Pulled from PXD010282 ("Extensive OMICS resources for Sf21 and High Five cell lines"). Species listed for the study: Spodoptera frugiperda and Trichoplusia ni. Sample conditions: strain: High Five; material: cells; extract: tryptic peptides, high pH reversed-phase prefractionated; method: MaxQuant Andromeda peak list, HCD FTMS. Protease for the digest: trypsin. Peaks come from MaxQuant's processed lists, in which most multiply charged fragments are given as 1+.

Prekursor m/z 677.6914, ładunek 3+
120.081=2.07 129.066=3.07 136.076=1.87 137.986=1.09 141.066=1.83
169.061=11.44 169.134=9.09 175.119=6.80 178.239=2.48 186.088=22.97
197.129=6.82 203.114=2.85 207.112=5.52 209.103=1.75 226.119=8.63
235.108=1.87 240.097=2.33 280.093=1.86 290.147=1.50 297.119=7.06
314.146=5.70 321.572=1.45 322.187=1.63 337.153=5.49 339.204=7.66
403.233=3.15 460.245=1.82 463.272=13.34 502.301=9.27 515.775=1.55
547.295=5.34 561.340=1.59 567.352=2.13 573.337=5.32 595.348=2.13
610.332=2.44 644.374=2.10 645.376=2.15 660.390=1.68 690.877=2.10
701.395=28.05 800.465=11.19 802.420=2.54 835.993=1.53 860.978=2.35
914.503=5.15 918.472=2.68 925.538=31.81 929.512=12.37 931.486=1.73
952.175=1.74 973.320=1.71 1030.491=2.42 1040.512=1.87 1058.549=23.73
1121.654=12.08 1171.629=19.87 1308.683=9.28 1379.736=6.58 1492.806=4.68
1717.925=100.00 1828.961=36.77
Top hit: GQQPQLAHLEEVGAAVLDR, probability 99%
Modified residues: none
Molecular formula: C87H143N27O29
Theoretical neutral mass: 2030.0545 Da
Explained intensity: 72%
Cleavages seen: 16 of 18
Protein match: Uncharacterized protein LOC113494126 isoform X1 (LOC113494126, A0A7E5VIJ3)
Organism: Trichoplusia ni
Observed mass: 2030.052 Da
Residues the ladder does not order: G1-Q2, P4-Q5
Peak labels: y1 = 175.119 | y2 = 290.147 | y3 = 403.233 | y4 = 502.301 | y5 = 573.337 | y6 = 644.374 | y7 = 701.395 | y8 = 800.465 | y9 = 929.512 | y10 = 1058.549 | y11 = 1171.629 | y12 = 1308.683 | y13 = 1379.736 | y14 = 1492.806 | y16 = 1717.925 | b2 = 186.088 | b3 = 314.146 | y15-NH3++ = 802.420 | y17-NH3 = 1828.961 | y17-H2O++ = 914.503 | b2-NH3 = 169.061 | b3-NH3 = 297.119 | int(GA) = 129.066 | int(AH) = 209.103 | int(QP) = 226.119 | int(LAH) = 322.187 | int(PQL) = 339.204